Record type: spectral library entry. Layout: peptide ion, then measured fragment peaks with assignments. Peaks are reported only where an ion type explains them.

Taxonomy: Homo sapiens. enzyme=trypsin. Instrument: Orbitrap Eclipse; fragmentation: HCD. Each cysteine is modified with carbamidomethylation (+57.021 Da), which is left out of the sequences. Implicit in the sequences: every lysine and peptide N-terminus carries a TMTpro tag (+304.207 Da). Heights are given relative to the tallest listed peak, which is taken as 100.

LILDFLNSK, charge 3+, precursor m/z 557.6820
BEGIN PEAKS
120.080 = 61% = imm(F)
418.298 = 31% = b1
531.383 = 29% = b2
538.351 = 31% = y2
652.396 = 25% = y3
759.493 = 100% = b4
906.557 = 20% = b5
END PEAKS
Reliability: high

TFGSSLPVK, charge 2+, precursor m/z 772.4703
BEGIN PEAKS
305.214 = 31% = tag ion
378.266 = 7% = a1
406.262 = 25% = b1
451.319 = 52% = y1
487.305 = 6% = y7-H2O 2+
550.388 = 8% = y2
553.330 = 13% = b2
610.351 = 10% = b3
647.440 = 100% = y3
669.389 = 6% = a4
697.383 = 20% = b4
756.420 = 11% = a5
760.525 = 12% = y4
766.404 = 19% = b5-H2O
784.415 = 52% = b5
869.504 = 24% = a6
879.488 = 18% = b6-H2O
897.499 = 35% = b6
1093.620 = 9% = b8
END PEAKS
Reliability: high

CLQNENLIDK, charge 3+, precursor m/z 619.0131
BEGIN PEAKS
226.082 = 17% = NE-H2O internal
244.092 = 18% = NE internal
305.214 = 25% = tag ion
358.135 = 7% = NEN internal
437.249 = 7% = a1
451.319 = 60% = y1
465.245 = 100% = b1
550.333 = 13% = a2
566.346 = 100% = y2
578.329 = 68% = b2
678.392 = 7% = a3
679.430 = 49% = y3
706.387 = 68% = b3
820.430 = 17% = b4
949.472 = 13% = b5
1063.515 = 20% = b6
END PEAKS
Reliability: high

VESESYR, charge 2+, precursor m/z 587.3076
BEGIN PEAKS
136.076 = 50% = imm(Y)
158.092 = 28% = y1-NH3
175.119 = 100% = y1
305.214 = 16% = tag ion
321.155 = 30% = y2-NH3
338.182 = 18% = y2
376.288 = 16% = a1
404.283 = 37% = b1
408.187 = 19% = y3-NH3
425.214 = 90% = y3
533.325 = 41% = b2
578.302 = 11% = precursor-H2O 2+
602.346 = 10% = b3-H2O
620.357 = 24% = b3
641.288 = 87% = y5
721.404 = 14% = a4
749.398 = 48% = b4
770.330 = 21% = y6
818.421 = 23% = b5-H2O
836.430 = 44% = b5
END PEAKS
Reliability: high